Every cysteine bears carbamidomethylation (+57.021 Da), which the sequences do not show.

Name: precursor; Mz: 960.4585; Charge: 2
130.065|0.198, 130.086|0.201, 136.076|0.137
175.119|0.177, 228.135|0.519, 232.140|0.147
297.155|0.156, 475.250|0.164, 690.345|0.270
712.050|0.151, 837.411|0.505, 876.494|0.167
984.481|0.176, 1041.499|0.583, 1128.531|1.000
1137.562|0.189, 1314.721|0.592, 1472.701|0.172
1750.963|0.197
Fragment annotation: y1-NH3 = 130.086 | Imm-Y = 136.076 | b2 = 228.135 | y4 = 475.250 | y6 = 690.345 | y7 = 837.411 | y8 = 984.481 | y9 = 1041.499 | y10 = 1128.531 | y14 = 1472.701
Suggested sequence: INYGSGSISGFFSQDNVK - 90%
PTMs: none; Calculated monoisotopic mass: 1918.9061 Da; Share of listed intensity explained: 65%; Bond coverage: 8 of 17; Protein match: Aspartic proteinase oryzasin-1 (KK1_010949, A0A151TX99); Protein positions: 116-133; Observed mass: 1918.902 Da; Residues the ladder does not order: I1-N2, Y3-G4, S5-I8, S13-Q14, D15-K18

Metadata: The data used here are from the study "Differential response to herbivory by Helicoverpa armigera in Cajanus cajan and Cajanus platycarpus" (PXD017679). Organism(s): Cajanus cajan. Sample conditions: material: leaf. The proteins underwent trypsin digestion. The experiment used Q Exactive HF as its mass spectrometer.